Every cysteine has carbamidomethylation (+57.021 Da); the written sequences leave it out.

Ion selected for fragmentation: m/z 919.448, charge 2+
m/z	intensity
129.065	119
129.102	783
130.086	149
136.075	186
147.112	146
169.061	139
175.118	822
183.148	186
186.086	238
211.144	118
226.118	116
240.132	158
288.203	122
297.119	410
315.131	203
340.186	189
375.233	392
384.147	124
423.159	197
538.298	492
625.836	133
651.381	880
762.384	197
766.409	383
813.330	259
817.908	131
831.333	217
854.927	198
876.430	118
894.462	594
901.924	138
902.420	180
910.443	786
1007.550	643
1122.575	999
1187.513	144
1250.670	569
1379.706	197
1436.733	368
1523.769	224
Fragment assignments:
y9 1122.575
y5 651.381
y1 175.118
precursor-H2O++ 910.443
y8 1007.550
y7 894.462
y10 1250.670
y4 538.298
b3-H2O 297.119
y3 375.233
y6 766.409
y12 1436.733
b8-H2O 813.330
GQ internal 186.086
y13 1523.769
b3 315.131
y15++ 854.927
y11 1379.706
y13++ 762.384
immonium Y 136.075
b11 1187.513
b2-H2O 169.061
y10++ 625.836
y14-NH3++ 817.908
b4-H2O 384.147
y2 288.203
Matches:
1. EGQSGEKDIQDIYSIR (confidence 99%)
Cleavages seen: 14 of 15
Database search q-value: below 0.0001
From protein: Focadhesin (Focad, A2AKG8)
Protein positions: 116-131
Taxon: Mus musculus
Order not fixed by the main ion series: G2-Q3

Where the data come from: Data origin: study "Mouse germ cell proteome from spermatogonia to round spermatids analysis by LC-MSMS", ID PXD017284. The sample material stems from Mus musculus. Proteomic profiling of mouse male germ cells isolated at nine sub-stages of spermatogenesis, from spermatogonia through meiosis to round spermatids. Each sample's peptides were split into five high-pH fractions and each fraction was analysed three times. Recorded for this sample: material: male germ cells; fraction: fraction 1. Protease used: trypsin. Data were collected with HCD fragmentation on Q Exactive HF.